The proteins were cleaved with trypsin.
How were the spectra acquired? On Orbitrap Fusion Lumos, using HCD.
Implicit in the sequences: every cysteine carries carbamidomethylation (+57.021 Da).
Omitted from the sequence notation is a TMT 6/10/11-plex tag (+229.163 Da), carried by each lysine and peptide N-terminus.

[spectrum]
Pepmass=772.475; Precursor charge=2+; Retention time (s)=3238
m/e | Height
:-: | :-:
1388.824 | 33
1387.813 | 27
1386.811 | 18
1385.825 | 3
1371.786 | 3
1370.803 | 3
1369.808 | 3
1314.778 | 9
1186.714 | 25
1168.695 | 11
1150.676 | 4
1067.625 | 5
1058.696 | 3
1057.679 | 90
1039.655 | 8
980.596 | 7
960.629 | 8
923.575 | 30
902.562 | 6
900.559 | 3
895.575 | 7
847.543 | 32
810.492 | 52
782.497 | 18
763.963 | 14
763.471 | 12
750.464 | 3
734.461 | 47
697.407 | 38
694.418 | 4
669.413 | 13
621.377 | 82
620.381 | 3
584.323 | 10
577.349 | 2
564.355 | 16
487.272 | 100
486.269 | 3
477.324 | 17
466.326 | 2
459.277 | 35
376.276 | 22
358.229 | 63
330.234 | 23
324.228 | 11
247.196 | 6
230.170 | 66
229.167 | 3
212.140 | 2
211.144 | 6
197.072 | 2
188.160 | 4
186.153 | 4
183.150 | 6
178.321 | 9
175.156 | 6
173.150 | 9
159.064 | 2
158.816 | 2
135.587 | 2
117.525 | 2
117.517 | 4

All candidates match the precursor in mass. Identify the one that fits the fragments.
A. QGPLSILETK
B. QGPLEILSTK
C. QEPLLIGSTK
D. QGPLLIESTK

C fits best. Match counts for b and y ions: 6 for A, 8 for B, 17 for C and 8 for D.

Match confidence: firm
Peak labels:
int PL-CO 183.150
int PL 211.144
tag ion 230.170
int PLL 324.228
a1 330.234
b1 358.229
y1 376.276
a2 459.277
y2 477.324
b2 487.272
y3 564.355
b3 584.323
y4 621.377
a4 669.413
b4 697.407
y5 734.461
p-H2O 2+ 763.471
p-NH3 2+ 763.963
a5 782.497
b5 810.492
y6 847.543
a6 895.575
b6 923.575
y7 960.629
b7 980.596
y8 1057.679
b8 1067.625
b9-H2O 1150.676
y9 1186.714